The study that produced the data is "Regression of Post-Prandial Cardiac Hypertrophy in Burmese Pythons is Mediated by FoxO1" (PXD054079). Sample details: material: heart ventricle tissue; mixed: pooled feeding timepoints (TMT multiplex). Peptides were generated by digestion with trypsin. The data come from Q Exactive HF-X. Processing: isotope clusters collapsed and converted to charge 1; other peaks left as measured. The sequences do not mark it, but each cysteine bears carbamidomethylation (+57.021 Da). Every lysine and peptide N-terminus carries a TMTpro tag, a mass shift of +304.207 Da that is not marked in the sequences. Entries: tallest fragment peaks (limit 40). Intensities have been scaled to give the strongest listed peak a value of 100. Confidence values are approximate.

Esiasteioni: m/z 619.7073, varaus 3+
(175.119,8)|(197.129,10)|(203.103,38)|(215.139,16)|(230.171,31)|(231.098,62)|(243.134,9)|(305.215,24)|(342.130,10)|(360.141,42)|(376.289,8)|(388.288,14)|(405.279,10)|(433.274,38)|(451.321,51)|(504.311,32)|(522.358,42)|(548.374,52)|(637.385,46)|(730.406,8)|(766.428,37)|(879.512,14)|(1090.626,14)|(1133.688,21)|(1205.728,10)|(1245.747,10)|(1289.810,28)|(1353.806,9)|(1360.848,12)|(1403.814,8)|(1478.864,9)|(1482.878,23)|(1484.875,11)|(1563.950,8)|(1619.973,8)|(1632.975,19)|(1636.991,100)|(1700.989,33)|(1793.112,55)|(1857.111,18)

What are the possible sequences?
QAPEM(ox)KPK
P(correct): 0.99

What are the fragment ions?
451.321: y1
548.374: y2
1353.806: y6
433.274: b1
504.311: b2
730.406: b4
1289.810: y6-CH4SO
1360.848: y7-CH4SO
1245.747: b6-CH4SO
405.279: a1
1857.111: parent
305.215: tag ion

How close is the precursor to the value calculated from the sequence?
Error in ppm: -0.6 (calculated m/z 619.7077).

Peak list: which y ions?
y1, y2 and y6.

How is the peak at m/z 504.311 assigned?
That's b2 at m/z 504.311, in other words the first 2 residues (QA), charge 1+.

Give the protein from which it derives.
Perilipin (LOC103068007, A0A9F2WB72), residues 331 to 338.